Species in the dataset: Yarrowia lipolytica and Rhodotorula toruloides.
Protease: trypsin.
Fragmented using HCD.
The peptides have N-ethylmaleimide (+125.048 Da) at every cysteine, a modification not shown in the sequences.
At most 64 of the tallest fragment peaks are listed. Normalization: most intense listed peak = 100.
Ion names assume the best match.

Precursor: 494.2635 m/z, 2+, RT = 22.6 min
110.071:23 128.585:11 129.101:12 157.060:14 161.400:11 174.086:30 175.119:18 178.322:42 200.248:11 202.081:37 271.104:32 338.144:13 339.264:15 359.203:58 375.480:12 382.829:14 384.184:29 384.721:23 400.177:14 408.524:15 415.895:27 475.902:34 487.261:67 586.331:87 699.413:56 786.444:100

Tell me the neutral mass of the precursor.
The neutral mass is 986.512 Da, from (m/z − 1.00728) × 2.

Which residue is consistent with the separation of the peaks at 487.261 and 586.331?
A residue mass of 99.068, that of valine (V), matches the observed gap of 99.070.

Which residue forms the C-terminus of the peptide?
Arginine, written R.

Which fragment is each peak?
y1 (175.119), y3 (359.203), y4 (487.261), y5 (586.331), y6 (699.413), y7 (786.444), b2 (202.081), y7-H2O(2+) (384.721), b3-H2O (271.104), b4-H2O (384.184), a2 (174.086)

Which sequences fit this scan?
  NSSLVQPSR | almost certain, 99%

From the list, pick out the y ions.
y1, y3, y4, y5, y6 and y7.